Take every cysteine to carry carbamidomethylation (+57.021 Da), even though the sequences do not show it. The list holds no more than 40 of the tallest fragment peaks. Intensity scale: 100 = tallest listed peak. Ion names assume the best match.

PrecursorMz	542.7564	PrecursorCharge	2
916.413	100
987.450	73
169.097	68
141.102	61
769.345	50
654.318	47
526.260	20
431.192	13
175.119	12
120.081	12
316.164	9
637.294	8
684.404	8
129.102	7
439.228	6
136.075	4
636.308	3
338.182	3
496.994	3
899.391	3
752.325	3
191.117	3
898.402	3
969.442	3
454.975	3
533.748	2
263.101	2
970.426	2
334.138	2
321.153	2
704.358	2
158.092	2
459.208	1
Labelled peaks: {"imm F": 120.081, "imm Y": 136.075, "a2": 141.102, "y1-NH3": 158.092, "b2": 169.097, "y1": 175.119, "int. FD": 263.101, "b3": 316.164, "y2-NH3": 321.153, "int. AFD": 334.138, "y2": 338.182, "b4": 431.192, "y3": 439.228, "y4": 526.260, "precursor-H2O++": 533.748, "y5-H2O": 636.308, "y5-NH3": 637.294, "y5": 654.318, "y6-NH3": 752.325, "y6": 769.345, "y7-H2O": 898.402, "y7-NH3": 899.391, "y7": 916.413, "y8-H2O": 969.442, "y8-NH3": 970.426, "y8": 987.450}
First choice: PAFDQSTYR (near certain, 99%)
Modifications: none
Formula: C48H69N13O16
Calculated mass: 1083.4985 Da
Mass error: -0.3 ppm
Explained intensity: 95%
Cleavages seen: 8 of 8
Source protein: Protocadherin alpha-C2 (PCDHAC2, Q9Y5I4)

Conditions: Sample: Homo sapiens. Fragmentation = HCD.